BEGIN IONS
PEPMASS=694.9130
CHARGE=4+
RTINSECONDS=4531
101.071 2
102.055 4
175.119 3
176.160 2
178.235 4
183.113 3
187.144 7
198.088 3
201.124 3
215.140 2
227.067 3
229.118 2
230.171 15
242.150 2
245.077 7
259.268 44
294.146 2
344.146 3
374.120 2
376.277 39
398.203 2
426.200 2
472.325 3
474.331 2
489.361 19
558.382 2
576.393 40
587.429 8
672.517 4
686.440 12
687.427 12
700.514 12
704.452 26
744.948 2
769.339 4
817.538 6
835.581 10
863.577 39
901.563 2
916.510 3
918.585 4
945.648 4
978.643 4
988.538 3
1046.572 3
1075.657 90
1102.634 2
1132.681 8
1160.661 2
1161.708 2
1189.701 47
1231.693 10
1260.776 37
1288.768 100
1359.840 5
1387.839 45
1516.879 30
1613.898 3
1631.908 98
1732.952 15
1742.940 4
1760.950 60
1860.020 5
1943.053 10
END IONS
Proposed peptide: (tmt)-K(tmt)LYPNGGVVEDEVTLQSIK(tmt)
Assignment confidence: 90%
Next best: none
Modifications: a TMT 6/10/11-plex tag on the N-terminus, a TMT 6/10/11-plex tag on K1 and a TMT 6/10/11-plex tag on K19 | Chemical formula: C117[13C]12H213N26[15N]3O37 | Calculated monoisotopic mass: 2775.5991 Da | Precursor mass error: +8.6 ppm | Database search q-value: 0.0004 | Protein: DNA-directed RNA polymerase subunit beta (rpoB, P37870) | Residues: 330-348 | Protein's organism: Bacillus subtilis | Order not shown by the fragments: P4-V13
Peak annotations: y3 = 576.393; b3 = 863.577; y1 = 376.277; y4 = 704.452; y2 = 489.361; whole tag = 230.171; b2 = 700.514; y4-17 = 687.427; y4-18 = 686.440; b14-17 = 1943.053; a3 = 835.581; b1 = 587.429; y5 = 817.538; y6 = 918.585; b12-17 = 1742.940; immonium E = 102.055; a2 = 672.517; int VED = 344.146; b11-17 = 1613.898; y3-18 = 558.382; int EDE = 374.120; y6-17 = 901.563; immonium Q = 101.071

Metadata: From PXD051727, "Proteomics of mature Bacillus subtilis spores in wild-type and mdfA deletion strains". Sample organism: Bacillus subtilis PY79. The study asks how metabolic differentiation during sporulation, which depends on the mdfA (yjbA) gene, affects the proteome of mature Bacillus subtilis spores. Wild-type and mdfA deletion spores were labelled with two TMT10plex tags (129C and 130N), combined, and split into eight high-pH reversed-phase fractions. Enzymatic digestion was performed using trypsin. For these measurements the instrument was Orbitrap Fusion.